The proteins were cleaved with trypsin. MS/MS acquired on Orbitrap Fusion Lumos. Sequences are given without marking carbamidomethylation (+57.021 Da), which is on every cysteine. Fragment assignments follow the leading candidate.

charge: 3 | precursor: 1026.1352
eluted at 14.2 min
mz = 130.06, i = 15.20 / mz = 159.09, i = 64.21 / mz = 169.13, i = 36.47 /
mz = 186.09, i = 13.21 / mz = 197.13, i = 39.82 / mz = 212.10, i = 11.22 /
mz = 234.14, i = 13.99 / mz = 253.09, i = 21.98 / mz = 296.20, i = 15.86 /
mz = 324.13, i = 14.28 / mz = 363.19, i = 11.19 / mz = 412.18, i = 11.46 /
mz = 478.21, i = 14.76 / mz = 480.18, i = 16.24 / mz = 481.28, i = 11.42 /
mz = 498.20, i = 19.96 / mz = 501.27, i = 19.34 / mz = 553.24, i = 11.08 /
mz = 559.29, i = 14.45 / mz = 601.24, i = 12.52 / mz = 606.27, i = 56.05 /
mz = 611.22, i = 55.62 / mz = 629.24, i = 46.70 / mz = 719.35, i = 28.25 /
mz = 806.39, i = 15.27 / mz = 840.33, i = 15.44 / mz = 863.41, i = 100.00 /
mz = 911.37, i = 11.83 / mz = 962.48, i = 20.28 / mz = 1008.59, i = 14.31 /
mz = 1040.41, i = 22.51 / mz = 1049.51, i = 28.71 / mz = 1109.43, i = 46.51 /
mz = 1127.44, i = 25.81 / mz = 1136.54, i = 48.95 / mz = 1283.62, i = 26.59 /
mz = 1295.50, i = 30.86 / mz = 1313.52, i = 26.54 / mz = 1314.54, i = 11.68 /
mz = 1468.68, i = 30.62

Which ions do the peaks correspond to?
863.41 = y(9), 159.09 = imm W, 606.27 = y(6), 611.22 = b(6)-H2O, 1136.54 = y(12), 629.24 = b(6), 1109.43 = b(11)-H2O, 197.13 = int PV, 169.13 = int PV-CO, 1295.50 = b(12)-H2O, 1468.68 = y(15), 1049.51 = y(11), 719.35 = y(7), 1283.62 = y(13), 1313.52 = b(12), 1127.44 = b(11), 1040.41 = b(10), 253.09 = b(2), 962.48 = y(10), 498.20 = b(5), 480.18 = b(5)-H2O, 296.20 = int PVV, 840.33 = b(8), 806.39 = y(8), 478.21 = y(4), 324.13 = b(3), 234.14 = y(2), 186.09 = int NA, 601.24 = a(6), 911.37 = b(9), 412.18 = int PNAE, 481.28 = int PVVGQ, 212.10 = int PN, 363.19 = y(3)

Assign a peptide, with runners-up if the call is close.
{"DHASSMPNAESWPVVGQFSSVGSLGADESK": "very high, 99%"}

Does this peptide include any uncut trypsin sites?
There are none.

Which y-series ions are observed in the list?
y2, y3, y4, y6, y7, y8, y9, y10, y11, y12, y13 and y15.